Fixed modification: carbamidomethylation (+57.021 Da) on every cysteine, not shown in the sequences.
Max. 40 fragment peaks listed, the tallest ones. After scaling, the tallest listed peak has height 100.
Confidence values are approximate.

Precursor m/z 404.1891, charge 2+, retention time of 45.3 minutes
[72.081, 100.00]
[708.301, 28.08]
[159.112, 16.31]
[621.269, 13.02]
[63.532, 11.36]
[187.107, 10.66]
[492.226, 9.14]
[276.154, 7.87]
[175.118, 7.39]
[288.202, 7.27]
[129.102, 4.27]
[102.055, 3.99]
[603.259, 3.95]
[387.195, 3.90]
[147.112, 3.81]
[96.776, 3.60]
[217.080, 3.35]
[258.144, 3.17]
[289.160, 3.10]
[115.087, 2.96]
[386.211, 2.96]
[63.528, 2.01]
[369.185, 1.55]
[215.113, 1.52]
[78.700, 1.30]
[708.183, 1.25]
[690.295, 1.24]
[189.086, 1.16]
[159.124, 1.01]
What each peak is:
y1 +K	147.112
y2 +E	276.154
y4 +SE	492.226
y5 +E	621.269
y6 +S	708.301
b2 +VS	187.107
y1-H2O	129.102
y2-H2O	258.144
y5-H2O	603.259
y6-H2O	690.295
a2	159.112
int SE-CO	189.086
int SE	217.080
immonium V	72.081
immonium E	102.055
Sequence: VSESEEK
Confidence in the match: 0.99
Mods: none | Molecular formula: C32H54N8O16 | Precursor error: -2.6 ppm | Explained intensity: 80% | Bonds covered: 5 of 6 | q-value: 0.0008 | Precursor neutral mass: 806.364 Da | Order not fixed by the main ion series: S4-E5

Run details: Conditions of this sample: organism: Synechococcus; treatment: cyanophage infection. Protein digestion was performed with trypsin. The measurements used Q Exactive as the mass spectrometer and HCD for fragmentation.